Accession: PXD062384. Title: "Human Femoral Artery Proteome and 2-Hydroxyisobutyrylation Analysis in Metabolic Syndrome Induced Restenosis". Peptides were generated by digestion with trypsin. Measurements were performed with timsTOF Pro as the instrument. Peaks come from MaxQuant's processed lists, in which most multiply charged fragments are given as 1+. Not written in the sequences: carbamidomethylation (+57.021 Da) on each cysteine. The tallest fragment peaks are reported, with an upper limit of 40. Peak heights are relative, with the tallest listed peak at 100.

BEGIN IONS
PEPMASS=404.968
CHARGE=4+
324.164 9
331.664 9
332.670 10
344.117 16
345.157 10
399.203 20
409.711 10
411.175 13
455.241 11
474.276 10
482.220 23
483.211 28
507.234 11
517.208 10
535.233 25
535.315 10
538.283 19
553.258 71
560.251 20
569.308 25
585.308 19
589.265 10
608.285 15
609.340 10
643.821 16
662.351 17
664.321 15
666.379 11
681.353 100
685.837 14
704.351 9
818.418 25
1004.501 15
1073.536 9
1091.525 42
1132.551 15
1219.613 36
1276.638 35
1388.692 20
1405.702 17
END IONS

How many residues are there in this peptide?
Length: 14 residues.

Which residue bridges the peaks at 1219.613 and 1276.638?
The gap is 57.025, which matches glycine (G), residue mass 57.021.

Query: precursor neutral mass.
Subtract 1.00728 from the m/z and multiply the result by 4: 1615.843 Da.

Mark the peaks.
482.220 y3, 553.258 y4, 681.353 y5, 818.418 y6, 409.711 y6^2+, 1004.501 y7, 1091.525 y8, 1219.613 y9, 1276.638 y10, 664.321 y5-NH3, 332.670 y5-NH3^2+

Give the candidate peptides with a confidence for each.
#1 VIGAGKSWHKACFR, confident, 99%

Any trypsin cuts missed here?
The chain stayed uncut after K6 and K10, which makes 2.

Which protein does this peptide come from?
Cysteine and glycine-rich protein 1 (CSRP1, P21291), residues 132 to 145.

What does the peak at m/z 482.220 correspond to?
Ion y3 is the peak at m/z 482.220: the last 3 residues (CFR), charge 1+.